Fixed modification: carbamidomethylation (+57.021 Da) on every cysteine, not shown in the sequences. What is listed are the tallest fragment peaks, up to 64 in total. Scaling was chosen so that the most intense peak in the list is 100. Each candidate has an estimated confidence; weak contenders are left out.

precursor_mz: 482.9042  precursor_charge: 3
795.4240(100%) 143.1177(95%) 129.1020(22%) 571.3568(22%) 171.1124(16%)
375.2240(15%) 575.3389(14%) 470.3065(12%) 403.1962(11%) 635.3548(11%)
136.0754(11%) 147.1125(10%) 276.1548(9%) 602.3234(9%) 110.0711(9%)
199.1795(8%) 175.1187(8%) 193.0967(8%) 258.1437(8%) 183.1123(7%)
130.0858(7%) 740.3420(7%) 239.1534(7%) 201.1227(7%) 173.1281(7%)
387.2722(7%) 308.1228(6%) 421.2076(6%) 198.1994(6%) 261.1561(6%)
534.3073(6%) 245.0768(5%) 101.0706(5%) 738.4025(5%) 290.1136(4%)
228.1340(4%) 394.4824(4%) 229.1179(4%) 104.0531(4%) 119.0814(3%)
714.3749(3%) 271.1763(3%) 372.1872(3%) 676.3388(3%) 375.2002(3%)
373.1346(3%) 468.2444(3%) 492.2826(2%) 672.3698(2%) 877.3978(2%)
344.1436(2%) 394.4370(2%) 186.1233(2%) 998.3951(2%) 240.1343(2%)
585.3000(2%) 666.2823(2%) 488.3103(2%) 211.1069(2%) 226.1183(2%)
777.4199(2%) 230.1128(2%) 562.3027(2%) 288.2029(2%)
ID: ILDDIHNAM[Oxidation]FNK 0.75 or EVDEQMLNVQNK 0.05
More than one peptide fits the precursor and some of the fragments.
Annotated peaks for the first candidate:
104.0531	immonium M
110.0711	immonium H
129.1020	y1-H2O
130.0858	y1-NH3
147.1125	y1
199.1795	a2
261.1561	y2
562.3027	y5-CH4SO
676.3388	y6-CH4SO
740.3420	y6
877.3978	y7
Probably mixed in: GIGYSIVEK, 2+, precursor 483.27. Ions: b2 171.1124, b3 228.1340, y2 276.1548, y3 375.2240, y4 488.3103, y5 575.3389, y6 738.4025, y7 795.4240

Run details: Origin (species): Schistosoma mansoni. Recorded for this sample: material: esophageal fragment of adult worm; time: adult, 45 days after mouse infection. The proteins underwent trypsin digestion. The instrument was Q Exactive HF.